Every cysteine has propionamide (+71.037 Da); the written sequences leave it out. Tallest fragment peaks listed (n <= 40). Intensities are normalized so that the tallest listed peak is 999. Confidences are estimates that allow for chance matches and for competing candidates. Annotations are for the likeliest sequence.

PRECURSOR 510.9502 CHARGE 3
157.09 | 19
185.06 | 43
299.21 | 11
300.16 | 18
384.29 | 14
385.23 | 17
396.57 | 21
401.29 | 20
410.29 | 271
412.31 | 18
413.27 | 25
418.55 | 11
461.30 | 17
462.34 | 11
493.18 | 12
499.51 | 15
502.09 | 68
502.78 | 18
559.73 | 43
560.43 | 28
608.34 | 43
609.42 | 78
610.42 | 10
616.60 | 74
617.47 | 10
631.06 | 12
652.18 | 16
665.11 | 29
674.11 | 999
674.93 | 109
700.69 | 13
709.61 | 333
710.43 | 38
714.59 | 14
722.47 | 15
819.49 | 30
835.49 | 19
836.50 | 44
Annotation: b2 at 185.06; b4 at 413.27; y10 2+ at 559.73; y11 2+ at 616.60; y12 2+ at 674.11; y13 2+ at 709.61
Peptide call: LADLNTTDLEVAKK (confidence 0.90)
Modifications: none | Theoretical neutral mass: 1529.8301 Da | Precursor mass error: -0.9 ppm | Matched intensity: 59% | Cleavages seen: 4 of 13 | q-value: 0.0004

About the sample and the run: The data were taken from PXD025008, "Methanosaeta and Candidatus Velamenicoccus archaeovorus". Sample conditions: run type: fraction series; organism: Methanosaeta and Candidatus Velamenicoccus archaeovorus (enrichment culture); material: cells; medium: methanogenic medium with limonene as carbon source; fraction: gel slice 10. The enzyme used for digestion was trypsin. Instrument and fragmentation method: LTQ Orbitrap Velos, CID. MS2 resolution: low (0.5 m/z tolerance).